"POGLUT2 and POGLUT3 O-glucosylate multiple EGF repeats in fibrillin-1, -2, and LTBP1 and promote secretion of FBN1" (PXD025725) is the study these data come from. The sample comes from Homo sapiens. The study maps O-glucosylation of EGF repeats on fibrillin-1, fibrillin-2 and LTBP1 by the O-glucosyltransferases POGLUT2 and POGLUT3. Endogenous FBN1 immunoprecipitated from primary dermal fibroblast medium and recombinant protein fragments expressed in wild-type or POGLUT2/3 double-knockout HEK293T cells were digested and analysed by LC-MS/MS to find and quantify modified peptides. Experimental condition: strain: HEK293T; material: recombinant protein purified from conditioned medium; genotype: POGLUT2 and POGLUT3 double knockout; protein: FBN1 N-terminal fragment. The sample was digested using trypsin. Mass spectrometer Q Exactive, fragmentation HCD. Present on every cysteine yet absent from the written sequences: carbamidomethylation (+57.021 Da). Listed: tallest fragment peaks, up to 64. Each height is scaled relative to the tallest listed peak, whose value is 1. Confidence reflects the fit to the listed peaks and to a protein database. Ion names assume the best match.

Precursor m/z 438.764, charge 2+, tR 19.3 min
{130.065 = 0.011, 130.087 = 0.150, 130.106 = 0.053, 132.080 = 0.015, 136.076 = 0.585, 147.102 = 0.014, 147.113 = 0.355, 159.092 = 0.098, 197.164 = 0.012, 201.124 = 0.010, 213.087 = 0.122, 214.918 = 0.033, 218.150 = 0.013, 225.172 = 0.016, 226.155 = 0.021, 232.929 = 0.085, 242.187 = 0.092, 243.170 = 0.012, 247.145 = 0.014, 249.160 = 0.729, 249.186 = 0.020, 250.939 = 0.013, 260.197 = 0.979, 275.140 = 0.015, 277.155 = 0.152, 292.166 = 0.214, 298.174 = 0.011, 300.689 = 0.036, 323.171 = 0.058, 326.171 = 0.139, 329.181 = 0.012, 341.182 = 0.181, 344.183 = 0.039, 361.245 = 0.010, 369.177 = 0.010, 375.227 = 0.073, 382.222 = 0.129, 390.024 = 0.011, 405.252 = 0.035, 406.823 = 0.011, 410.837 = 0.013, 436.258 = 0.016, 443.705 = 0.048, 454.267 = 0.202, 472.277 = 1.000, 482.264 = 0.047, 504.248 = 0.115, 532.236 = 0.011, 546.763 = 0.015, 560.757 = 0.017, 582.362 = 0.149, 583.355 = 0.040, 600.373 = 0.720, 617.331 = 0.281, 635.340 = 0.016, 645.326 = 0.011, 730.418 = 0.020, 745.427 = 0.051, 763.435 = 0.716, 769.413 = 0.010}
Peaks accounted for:
y1: 147.113
y2: 260.197
y3: 375.227
y4: 472.277
y7: 763.435
y7^2: 382.222
b4: 405.252
b6: 617.331
b7: 730.418
y1-NH3: 130.087
y2-H2O: 242.187
y2-NH3: 243.170
y4-H2O: 454.267
y7-H2O: 745.427
PD internal: 213.087
PPP internal: 292.166
PDI internal: 326.171
PPPPD internal: 504.248
Candidate: LPPPPDIK
Chance of being right: 0.30
Other contenders: IKYPDLK, 0.30; IKYDPLK, 0.10